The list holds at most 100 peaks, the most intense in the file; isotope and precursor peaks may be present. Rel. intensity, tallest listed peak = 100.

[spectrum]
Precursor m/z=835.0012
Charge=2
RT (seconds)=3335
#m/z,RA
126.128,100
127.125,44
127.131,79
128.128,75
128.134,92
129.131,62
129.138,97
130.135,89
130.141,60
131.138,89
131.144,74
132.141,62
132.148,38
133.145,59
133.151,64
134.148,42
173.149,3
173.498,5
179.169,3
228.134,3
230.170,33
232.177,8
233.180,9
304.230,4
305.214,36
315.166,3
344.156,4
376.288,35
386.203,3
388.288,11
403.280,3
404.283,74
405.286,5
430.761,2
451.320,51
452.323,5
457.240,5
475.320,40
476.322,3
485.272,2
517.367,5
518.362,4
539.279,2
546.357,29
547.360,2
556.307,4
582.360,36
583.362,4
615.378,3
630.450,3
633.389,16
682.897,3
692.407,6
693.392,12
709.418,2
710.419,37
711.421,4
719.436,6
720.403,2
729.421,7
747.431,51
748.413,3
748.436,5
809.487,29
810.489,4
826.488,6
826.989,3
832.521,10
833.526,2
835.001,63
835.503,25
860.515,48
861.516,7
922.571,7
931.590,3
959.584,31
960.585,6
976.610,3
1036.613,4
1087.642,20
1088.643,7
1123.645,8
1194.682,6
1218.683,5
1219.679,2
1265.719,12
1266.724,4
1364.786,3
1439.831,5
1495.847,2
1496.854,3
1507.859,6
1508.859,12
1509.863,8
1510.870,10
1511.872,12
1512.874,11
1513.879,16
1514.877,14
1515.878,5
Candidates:
1) [TMTpro]-VAASNIVQMK[TMTpro], probability 0.99
Formula: C61[13C]14H131N15[15N]4O20S
Matched intensity: 90%
Bonds covered: 9 of 9
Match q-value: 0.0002
Source protein: Proteasome subunit beta type-2 (Psmb2, P40307)
Taxon: Rattus norvegicus
Residues the ladder does not order: none
Marked peaks: 126.128 -> reporter | 127.125 -> reporter | 127.131 -> reporter | 128.128 -> reporter | 128.134 -> reporter | 129.131 -> reporter | 129.138 -> reporter | 130.135 -> reporter | 130.141 -> reporter | 131.138 -> reporter | 131.144 -> reporter | 132.141 -> reporter | 132.148 -> reporter | 133.145 -> reporter | 133.151 -> reporter | 134.148 -> reporter | 228.134 -> internal NI | 305.214 -> whole tag | 315.166 -> internal SNI | 344.156 -> internal AASN | 376.288 -> a1 | 386.203 -> internal ASNI | 404.283 -> b1 | 405.286 -> b1 isotope | 451.320 -> y1 | 452.323 -> y1 isotope | 475.320 -> b2 | 476.322 -> b2 isotope | 518.362 -> a3 | 546.357 -> b3 | 547.360 -> b3 isotope | 582.360 -> y2 | 583.362 -> y2 isotope | 615.378 -> b4-H2O | 633.389 -> b4 | 692.407 -> y3-H2O | 693.392 -> y3-NH3 | 710.419 -> y3 | 711.421 -> y3 isotope | 719.436 -> a5 | 729.421 -> b5-H2O | 747.431 -> b5 | 748.436 -> b5 isotope | 809.487 -> y4 | 810.489 -> y4 isotope | 826.488 -> prec-NH3^2+ | 826.989 -> prec-NH3^2+ isotope | 832.521 -> a6 | 833.526 -> a6 isotope | 835.001 -> prec^2+ | 835.503 -> prec^2+ isotope | 860.515 -> b6 | 861.516 -> b6 isotope | 922.571 -> y5 | 931.590 -> a7 | 959.584 -> b7 | 960.585 -> b7 isotope | 1036.613 -> y6 | 1087.642 -> b8 | 1088.643 -> b8 isotope | 1123.645 -> y7 | 1194.682 -> y8 | 1218.683 -> b9 | 1219.679 -> b9 isotope | 1265.719 -> y9 | 1266.724 -> y9 isotope

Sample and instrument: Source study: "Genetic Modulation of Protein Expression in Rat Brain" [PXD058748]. The sample is from Rattus norvegicus. Experimental condition: material: whole brain. The protease here was trypsin. Fragment spectra were generated by HCD and measured on Orbitrap Fusion.